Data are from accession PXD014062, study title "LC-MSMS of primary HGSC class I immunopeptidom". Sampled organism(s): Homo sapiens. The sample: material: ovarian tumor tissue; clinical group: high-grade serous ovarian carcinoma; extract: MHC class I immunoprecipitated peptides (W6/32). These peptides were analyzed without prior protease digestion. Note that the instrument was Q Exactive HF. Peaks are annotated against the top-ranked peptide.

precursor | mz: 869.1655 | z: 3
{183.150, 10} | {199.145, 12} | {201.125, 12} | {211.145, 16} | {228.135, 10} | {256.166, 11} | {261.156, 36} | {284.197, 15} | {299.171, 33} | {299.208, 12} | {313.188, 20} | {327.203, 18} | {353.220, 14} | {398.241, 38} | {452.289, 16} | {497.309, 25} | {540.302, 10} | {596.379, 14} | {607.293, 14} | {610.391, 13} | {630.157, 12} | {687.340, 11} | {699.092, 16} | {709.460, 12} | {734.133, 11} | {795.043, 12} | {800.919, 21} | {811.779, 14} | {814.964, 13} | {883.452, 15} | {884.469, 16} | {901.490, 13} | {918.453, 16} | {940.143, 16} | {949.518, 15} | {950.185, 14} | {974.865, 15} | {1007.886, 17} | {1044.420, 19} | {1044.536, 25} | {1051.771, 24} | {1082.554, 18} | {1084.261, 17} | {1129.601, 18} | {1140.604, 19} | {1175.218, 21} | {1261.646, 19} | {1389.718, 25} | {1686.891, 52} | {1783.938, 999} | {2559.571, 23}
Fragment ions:
  261.156 y2
  1129.601 y9
  1389.718 y11
  1686.891 y14
  1783.938 y15
  199.145 b2
  256.166 b3
  313.188 b4
  497.309 b6
  596.379 b7
  709.460 b8
  183.150 int LP-CO
  201.125 int LS
  211.145 int LP
  228.135 int IN
  284.197 int LAV
  299.171 int GGLA
  327.203 int VGGL
Suggested sequence: VVGGLAVILPPLSPYFKYSVMINK
Est. probability: 90%
Chemical formula: C126H201N27O30S
Calculated mass: 2604.4753 Da
Mass error: -0.3 ppm
Explained intensity: 71%
Bond coverage: 11 of 23
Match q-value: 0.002
Protein: NADH dehydrogenase [ubiquinone] 1 alpha subcomplex subunit 3 (NDUFA3, O95167)
Residues: 24-47
Protein's organism: Homo sapiens
Precursor neutral mass: 2604.475 Da
Order not fixed by the main ion series: L5-A6, P11-S13, P14-Y15, F16-I22, N23-K24